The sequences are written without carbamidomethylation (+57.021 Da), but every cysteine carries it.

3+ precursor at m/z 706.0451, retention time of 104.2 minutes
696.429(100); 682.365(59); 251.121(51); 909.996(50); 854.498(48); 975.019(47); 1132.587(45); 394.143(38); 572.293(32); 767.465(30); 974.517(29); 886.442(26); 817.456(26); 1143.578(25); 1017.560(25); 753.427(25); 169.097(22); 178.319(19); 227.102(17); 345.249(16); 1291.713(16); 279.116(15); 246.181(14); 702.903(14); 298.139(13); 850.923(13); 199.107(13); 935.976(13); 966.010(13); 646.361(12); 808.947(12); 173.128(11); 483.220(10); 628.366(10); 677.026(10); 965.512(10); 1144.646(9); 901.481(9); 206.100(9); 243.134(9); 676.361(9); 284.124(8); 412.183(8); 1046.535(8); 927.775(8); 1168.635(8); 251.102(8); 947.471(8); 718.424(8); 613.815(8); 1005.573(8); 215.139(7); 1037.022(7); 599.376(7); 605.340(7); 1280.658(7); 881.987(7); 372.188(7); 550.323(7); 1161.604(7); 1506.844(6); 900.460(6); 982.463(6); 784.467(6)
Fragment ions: 246.181 = y2+ +VK; 345.249 = y3+ +V; 173.128 = y3++; 628.366 = y6+ +PAD; 784.467 = y7+ +R; 1144.646 = y10+ +NFV; 1291.713 = y11+ +F; 646.361 = y11++; 702.903 = y12++ +L; 753.427 = y13++ +T; 817.456 = y14++ +Q; 909.996 = y16++ +GQ; 974.517 = y17++ +E; 682.365 = y18+++ +P; 169.097 = b2+ +AP; 298.139 = b3+ +E; 483.220 = b5+ +GQ; 886.442 = b16++; 935.976 = b17++ +V; 808.947 = y14-NH3++; 901.481 = y16-NH3++; 965.512 = y17-H2O++; 966.010 = y17-NH3++; 284.124 = PEG internal; 412.183 = PEGQ internal; 975.019 = y17++ isotope
Plausible peptides: {"APEGQQTLFNFVRPADVVK": 0.99}
Formula: C96H150N26O28 | Theoretical neutral mass: 2115.1113 Da | Explained intensity: 43% | Cleavage: one end was not made by the enzyme | Residues whose order the peaks leave open: G4-Q5, N10-V12, P14-D16, V18-K19

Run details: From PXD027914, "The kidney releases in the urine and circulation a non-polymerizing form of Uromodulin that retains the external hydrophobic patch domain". Sample details: organism: Homo sapiens; method: Orbitrap Fusion Lumos, trypsin digest, EThcD. Protease: trypsin. Method used for fragmentation: HCD.